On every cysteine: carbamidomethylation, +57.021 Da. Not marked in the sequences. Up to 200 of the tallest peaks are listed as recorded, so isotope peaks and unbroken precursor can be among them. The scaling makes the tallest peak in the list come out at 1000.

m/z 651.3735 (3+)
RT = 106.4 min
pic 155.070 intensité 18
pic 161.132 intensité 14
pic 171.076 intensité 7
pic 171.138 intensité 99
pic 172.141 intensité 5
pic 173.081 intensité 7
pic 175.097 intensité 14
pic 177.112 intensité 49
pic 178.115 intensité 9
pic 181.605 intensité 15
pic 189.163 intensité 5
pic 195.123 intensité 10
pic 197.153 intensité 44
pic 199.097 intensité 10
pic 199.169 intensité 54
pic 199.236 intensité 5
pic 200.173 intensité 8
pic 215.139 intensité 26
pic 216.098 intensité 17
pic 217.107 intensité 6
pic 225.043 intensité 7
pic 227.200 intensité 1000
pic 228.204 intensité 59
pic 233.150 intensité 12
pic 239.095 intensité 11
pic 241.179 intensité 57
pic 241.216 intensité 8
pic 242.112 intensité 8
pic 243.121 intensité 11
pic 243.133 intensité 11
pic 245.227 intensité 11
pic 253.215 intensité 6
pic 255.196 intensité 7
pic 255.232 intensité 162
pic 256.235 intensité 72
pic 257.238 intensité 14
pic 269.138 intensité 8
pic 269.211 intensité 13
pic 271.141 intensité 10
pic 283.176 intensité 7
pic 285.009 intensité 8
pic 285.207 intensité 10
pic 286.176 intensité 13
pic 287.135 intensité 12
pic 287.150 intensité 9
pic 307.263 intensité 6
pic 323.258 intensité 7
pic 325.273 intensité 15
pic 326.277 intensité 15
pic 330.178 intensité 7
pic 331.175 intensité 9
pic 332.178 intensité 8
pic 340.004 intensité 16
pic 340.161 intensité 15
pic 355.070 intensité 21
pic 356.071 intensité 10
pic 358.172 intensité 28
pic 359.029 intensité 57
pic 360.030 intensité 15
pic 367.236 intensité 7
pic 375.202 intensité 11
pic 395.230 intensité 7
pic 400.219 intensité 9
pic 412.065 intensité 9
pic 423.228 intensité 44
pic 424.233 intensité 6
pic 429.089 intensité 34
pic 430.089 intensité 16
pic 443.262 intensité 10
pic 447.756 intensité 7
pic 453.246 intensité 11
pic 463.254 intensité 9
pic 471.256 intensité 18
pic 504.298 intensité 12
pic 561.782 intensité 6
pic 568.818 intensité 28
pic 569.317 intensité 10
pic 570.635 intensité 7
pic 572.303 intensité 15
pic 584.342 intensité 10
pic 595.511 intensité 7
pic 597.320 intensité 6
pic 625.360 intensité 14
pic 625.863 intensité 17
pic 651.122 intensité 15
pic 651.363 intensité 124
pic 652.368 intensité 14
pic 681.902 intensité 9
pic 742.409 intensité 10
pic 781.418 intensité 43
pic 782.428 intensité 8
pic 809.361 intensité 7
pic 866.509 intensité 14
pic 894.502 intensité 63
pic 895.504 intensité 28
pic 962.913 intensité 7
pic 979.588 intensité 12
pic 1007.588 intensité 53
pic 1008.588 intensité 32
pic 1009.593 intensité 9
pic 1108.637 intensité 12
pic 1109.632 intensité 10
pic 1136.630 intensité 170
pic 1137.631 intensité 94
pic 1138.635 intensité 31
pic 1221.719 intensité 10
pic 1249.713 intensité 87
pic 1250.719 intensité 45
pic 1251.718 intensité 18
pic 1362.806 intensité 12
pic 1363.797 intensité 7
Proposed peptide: [Gln->pyro-Glu]-QAVITRELIEIISGAAALT (fairly high, 90%)
Theoretical neutral mass: 1951.0990 Da
Precursor error: -0.2 ppm
Matched intensity: 28%
Cleavages seen: 8 of 18
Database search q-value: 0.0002
Measured neutral mass: 1951.099 Da
Labelled peaks:
| m/z | ion |
|---|---|
| 215.14 | y2-H2O |
| 216.10 | int SGA |
| 233.15 | y2 |
| 271.14 | int GAAA |
| 286.18 | y3-H2O |
| 287.14 | int SGAA |
| 367.24 | a4 |
| 395.23 | b4 |
| 447.76 | b8^2+ |
| 504.30 | b9^2+ |
| 568.82 | b10^2+ |
| 569.32 | b10^2+ 13C |
| 572.30 | y7-H2O |
| 625.36 | b11^2+ |
| 625.86 | b11^2+ 13C |
| 681.90 | b12^2+ |
| 781.42 | b7 |
| 782.43 | b7 13C |
| 866.51 | a8 |
| 894.50 | b8 |
| 895.50 | b8 13C |
| 979.59 | a9 |
| 1007.59 | b9 |
| 1008.59 | b9 13C |
| 1009.59 | b9 13C2 |
| 1108.64 | a10 |
| 1109.63 | a10 13C |
| 1136.63 | b10 |
| 1137.63 | b10 13C |
| 1138.64 | b10 13C2 |
| 1221.72 | a11 |
| 1249.71 | b11 |
| 1250.72 | b11 13C |
| 1251.72 | b11 13C2 |
| 1362.81 | b12 |
| 1363.80 | b12 13C |

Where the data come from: Sample species: Drosophila melanogaster. Experimental condition: material: ovary; extract: streptavidin-enriched biotinylated peptides. The protease here was trypsin. Precursors were fragmented using HCD; instrument: Orbitrap Eclipse.